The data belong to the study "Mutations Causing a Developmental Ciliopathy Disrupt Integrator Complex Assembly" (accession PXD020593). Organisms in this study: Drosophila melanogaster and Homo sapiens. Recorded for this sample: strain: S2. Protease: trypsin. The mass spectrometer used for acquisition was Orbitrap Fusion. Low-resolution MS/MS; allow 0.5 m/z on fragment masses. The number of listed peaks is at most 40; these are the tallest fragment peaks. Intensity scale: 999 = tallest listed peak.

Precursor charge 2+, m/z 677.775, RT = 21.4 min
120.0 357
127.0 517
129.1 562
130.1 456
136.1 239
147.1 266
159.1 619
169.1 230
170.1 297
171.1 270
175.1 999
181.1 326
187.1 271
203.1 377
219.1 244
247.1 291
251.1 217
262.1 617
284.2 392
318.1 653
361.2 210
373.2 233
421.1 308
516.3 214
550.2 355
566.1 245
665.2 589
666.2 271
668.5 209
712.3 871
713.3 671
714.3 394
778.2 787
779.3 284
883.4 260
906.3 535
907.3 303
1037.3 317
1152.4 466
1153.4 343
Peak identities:
175.1  y1 or a2
778.2  y6
318.1  b3
665.2  y5
906.3  y7
1152.4  y9
203.1  b2
550.2  y4
1153.4  y9+i
1037.3  y8
421.1  y3
907.3  y7+i
779.3  y6+i
666.2  y5+i
Possible sequences:
1. AMDMQLDEMDR	0.99
Elemental formula: C52H87N15O21S3 | Explained intensity: 41% | Observed mass: 1353.535 Da | Residues whose order the peaks leave open: A1-M2, M9-R11